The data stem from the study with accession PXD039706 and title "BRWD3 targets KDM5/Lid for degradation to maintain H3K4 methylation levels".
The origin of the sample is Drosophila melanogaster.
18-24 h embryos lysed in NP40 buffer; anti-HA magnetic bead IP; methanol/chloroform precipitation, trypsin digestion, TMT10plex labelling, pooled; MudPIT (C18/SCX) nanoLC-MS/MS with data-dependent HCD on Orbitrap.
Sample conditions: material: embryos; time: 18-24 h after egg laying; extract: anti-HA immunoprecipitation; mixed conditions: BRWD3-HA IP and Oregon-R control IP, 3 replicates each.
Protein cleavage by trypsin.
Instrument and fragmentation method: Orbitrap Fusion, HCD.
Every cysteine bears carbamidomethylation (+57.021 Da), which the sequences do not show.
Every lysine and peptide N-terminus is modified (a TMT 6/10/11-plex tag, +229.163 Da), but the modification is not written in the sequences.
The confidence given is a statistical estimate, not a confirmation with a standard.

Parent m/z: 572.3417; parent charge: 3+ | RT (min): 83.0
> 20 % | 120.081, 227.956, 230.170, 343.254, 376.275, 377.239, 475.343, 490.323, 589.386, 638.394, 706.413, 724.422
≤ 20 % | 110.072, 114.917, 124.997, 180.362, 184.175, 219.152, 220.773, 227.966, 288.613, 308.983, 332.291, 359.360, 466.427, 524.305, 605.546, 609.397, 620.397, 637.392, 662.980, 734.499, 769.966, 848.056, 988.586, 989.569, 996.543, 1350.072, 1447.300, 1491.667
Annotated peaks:
376.275 → y1
230.170 → tag ion
490.323 → b2
120.081 → immonium F
589.386 → y3
343.254 → b1
724.422 → b4
475.343 → y2
706.413 → b4-18
637.392 → b3
609.397 → a3
Likeliest peptide: LFFSTTSLNVK 0.99
Mods: only the fixed ones | Chemical formula: C75[13C]8H133N15[15N]2O21 | Monoisotopic mass: 1714.0071 Da | Precursor mass error: -2.2 ppm | Bond coverage: 7 of 10 | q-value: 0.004 | Source protein: Nuclear pore complex protein Nup154 (Nup154, Q9V463) | Location: 346-356 | Taxon: Drosophila melanogaster | Neutral mass: 1714.003 Da